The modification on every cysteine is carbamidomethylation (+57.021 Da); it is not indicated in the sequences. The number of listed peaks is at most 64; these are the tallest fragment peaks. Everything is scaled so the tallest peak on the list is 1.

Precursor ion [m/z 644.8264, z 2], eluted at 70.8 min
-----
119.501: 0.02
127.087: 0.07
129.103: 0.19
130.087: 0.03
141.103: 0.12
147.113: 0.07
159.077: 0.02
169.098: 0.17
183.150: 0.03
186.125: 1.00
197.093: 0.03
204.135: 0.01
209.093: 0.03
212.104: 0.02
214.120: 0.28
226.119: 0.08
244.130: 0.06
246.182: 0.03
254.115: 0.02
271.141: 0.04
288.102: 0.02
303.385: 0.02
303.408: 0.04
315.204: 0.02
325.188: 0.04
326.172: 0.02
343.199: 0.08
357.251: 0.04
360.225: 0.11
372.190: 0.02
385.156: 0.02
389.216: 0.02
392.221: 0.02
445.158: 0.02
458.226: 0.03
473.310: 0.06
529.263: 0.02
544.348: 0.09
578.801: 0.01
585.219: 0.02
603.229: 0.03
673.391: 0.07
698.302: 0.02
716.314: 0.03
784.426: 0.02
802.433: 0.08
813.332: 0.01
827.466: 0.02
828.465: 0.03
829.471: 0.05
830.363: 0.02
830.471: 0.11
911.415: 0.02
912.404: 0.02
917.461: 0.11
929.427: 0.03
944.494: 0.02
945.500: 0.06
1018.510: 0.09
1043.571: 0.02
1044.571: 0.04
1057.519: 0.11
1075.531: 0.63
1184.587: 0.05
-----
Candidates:
- NVGTDEEALNVK | 99%
Formula: C53H89N15O22 | Monoisotopic mass: 1287.6307 Da | Error: +5.9 ppm | Share of listed intensity explained: 70% | Source protein: Cuticle protein DCP7 (Lcp65Af, P92194) | Taxon: Drosophila melanogaster | Measured neutral mass: 1287.638 Da | Order not fixed by the main ion series: N1-V2
Matched peaks: 186.125 a2, 1075.531 y10, 214.120 b2, 129.103 y1-H2O, 360.225 y3, 917.461 y8, 1057.519 y10-H2O, 544.348 y5, 1018.510 y9, 343.199 y3-NH3, 802.433 y7, 673.391 y6, 147.113 y1, 473.310 y4, 271.141 b3, 929.427 b9, 197.093 b2-NH3, 246.182 y2, 130.087 y1-NH3, 912.404 b9-NH3, 784.426 y7-H2O, 254.115 b3-NH3, 529.263 y10-H2O^2, 372.190 b4, 911.415 b9-H2O, 445.158 internal DEEA, 159.077 internal GT, 578.801 y11-H2O^2

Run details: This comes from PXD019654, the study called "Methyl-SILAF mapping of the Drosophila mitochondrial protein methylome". Organism(s): Drosophila melanogaster. Protein cleavage by trypsin. Fragmented using HCD.